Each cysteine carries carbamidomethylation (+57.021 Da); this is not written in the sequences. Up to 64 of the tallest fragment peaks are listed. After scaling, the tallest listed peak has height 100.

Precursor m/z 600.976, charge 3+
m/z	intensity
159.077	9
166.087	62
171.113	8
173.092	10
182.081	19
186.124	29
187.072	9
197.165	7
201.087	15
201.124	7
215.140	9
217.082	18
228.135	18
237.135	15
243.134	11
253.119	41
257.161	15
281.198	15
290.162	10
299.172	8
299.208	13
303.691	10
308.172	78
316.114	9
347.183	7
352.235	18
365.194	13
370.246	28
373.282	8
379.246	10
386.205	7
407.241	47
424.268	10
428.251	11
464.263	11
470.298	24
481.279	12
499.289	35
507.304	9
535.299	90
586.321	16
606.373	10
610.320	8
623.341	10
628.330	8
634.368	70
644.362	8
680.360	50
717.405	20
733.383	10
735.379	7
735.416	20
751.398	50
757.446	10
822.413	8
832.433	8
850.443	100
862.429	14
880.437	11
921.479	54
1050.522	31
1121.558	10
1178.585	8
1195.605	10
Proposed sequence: AVHVQVTDAEAGKLESF
Confidence in the match: almost certain, 99%
Mods: none; Molecular formula: C79H125N21O27; Matched intensity: 82%; Backbone bonds with an ion: 13 of 16; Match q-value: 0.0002; Species: Caenorhabditis elegans; Precursor neutral mass: 1799.906 Da; Peptide ends: one end was not made by the enzyme
Fragment matches:
mz,ion
850.443,b8
535.299,b5
308.172,b3
634.368,b6
166.087,y1
921.479,b9
751.398,y7
680.360,y6
407.241,b4
253.119,y2
1050.522,b10
186.124,int(GK)
370.246,int(AGKL)
717.405,b7-H2O
735.416,b7
228.135,int(VQ)
217.082,int(TD)
201.087,int(AE)
257.161,int(AGK)
237.135,int(VH)
862.429,y8-H2O
299.208,int(GKL)
365.194,int(HVQ)
464.263,int(VHVQ)
428.251,int(VQVT)
880.437,y8
243.134,int(LE)
606.373,a6
379.246,a4
623.341,y5
290.162,b3-H2O
733.383,y7-H2O
173.092,int(AE-CO)
1121.558,b11
507.304,a5
316.114,int(DAE)
159.077,int(DA-CO)
187.072,int(DA)
215.140,int(LE-CO)
1178.585,b12
832.433,b8-H2O
171.113,b2
386.205,int(EAGK)
201.124,int(VT)

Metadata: The sample was taken from Caenorhabditis elegans. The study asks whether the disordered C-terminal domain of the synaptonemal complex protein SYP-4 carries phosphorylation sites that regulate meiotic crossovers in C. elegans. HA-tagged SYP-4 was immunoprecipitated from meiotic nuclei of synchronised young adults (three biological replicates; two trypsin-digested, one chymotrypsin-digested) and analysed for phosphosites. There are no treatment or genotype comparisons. Conditions of this sample: strain: syp-4::ha(ie29); gfp::cosa-1(meIs8); genotype: HA-tagged SYP-4, GFP-tagged COSA-1; material: meiotic nuclei from germline; time: young adult (48 hours after L1); medium: peptone-enriched nematode growth medium with E. coli OP50; treatment: bait: anti-HA antibody (SYP-4::HA); extract: anti-HA immunoprecipitation, in-gel digestion. The enzyme used for digestion was chymotrypsin.